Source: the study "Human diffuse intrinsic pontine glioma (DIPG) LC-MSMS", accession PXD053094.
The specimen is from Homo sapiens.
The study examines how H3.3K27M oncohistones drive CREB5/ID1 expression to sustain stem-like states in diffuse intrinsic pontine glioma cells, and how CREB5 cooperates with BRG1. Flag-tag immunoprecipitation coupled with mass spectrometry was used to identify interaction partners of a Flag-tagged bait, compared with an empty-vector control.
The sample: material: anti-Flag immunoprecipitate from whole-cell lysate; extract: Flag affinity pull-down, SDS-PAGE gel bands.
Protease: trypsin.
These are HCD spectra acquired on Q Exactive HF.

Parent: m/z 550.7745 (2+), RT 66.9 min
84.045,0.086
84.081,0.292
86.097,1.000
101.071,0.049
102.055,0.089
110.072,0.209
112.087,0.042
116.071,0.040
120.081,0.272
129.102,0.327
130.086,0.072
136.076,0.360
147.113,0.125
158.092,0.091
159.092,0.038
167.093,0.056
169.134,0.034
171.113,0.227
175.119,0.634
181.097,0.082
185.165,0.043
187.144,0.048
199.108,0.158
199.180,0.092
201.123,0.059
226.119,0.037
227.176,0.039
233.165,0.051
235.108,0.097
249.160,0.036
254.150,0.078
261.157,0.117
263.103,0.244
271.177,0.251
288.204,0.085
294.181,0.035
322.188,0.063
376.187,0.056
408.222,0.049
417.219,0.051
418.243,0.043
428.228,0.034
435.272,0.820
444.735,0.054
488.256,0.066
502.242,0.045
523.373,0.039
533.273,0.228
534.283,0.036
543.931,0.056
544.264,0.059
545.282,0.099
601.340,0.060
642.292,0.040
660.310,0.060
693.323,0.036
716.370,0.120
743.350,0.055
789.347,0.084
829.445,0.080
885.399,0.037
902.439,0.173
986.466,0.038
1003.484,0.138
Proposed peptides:
* PTLEDHFNK (prob. 99%)
Chemical formula: C49H73N13O16
Monoisotopic mass: 1099.5298 Da
Share of listed intensity explained: 47%
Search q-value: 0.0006
From protein: Microfibrillar-associated protein 1 (MFAP1, P55081)
Species: Homo sapiens
Residues whose order the peaks leave open: none
Peak labels:
86.097 immonium L/I
129.102 y1-H2O
84.081 immonium K-NH3
120.081 immonium F
171.113 a2
110.072 immonium H
902.439 y7
199.108 b2
1003.484 y8
147.113 y1
261.157 y2
545.282 y4
102.055 immonium E
84.045 immonium E-H2O
789.347 y6
181.097 b2-H2O
130.086 y1-NH3
660.310 y5
408.222 y3
502.242 y8(2+)
642.292 y5-H2O
986.466 y8-NH3
885.399 y7-NH3
693.323 b6
294.181 b3-H2O